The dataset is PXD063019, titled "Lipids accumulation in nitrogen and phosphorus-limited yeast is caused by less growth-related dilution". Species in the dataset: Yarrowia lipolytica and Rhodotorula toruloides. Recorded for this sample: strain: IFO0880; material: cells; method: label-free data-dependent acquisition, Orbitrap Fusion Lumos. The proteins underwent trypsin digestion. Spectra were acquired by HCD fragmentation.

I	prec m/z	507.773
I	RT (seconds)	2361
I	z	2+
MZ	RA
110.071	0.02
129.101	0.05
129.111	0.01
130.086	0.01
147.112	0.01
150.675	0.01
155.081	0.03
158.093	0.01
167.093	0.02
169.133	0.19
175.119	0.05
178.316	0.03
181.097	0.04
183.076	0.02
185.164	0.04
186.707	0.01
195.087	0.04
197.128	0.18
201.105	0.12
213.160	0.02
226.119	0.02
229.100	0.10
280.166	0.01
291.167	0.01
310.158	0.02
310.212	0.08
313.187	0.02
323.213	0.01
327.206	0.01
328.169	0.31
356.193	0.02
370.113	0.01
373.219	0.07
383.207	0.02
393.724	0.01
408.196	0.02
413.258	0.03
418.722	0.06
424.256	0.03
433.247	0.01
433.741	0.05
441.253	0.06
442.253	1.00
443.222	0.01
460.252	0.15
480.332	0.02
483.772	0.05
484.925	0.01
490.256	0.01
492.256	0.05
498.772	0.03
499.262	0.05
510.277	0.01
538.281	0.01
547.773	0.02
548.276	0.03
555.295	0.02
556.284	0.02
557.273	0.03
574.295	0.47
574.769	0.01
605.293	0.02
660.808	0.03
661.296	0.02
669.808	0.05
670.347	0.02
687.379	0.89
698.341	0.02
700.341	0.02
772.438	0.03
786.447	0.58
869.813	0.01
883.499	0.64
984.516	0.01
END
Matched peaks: y1-NH3 at 158.09, int. PV-CO at 169.13, y1 at 175.12, int. VL-CO at 185.16, int. PV at 197.13, a2 at 201.11, int. VL at 213.16, b2 at 229.10, b3-H2O at 310.16, int. PVL at 310.21, b3 at 328.17, y3-NH3 at 356.19, y3 at 373.22, y7++ at 393.72, a4 at 413.26, int. PVLN at 424.26, y8-H2O++ at 433.25, y8-NH3++ at 433.74, b4 at 441.25, y8++ at 442.25, y4-NH3 at 443.22, y4 at 460.25, precursor-H2O++ at 498.77, precursor-NH3++ at 499.26, b5 at 555.30, y5-H2O at 556.28, y5-NH3 at 557.27, y5 at 574.30, y6-NH3 at 670.35, y6 at 687.38, y7 at 786.45, y8 at 883.50
Proposed sequence: MPVLNSPTR (99%)
Mods: none | Molecular formula: C43H75N13O13S | Matched intensity: 85% | Bond coverage: 7 of 8 | Neutral mass: 1013.531 Da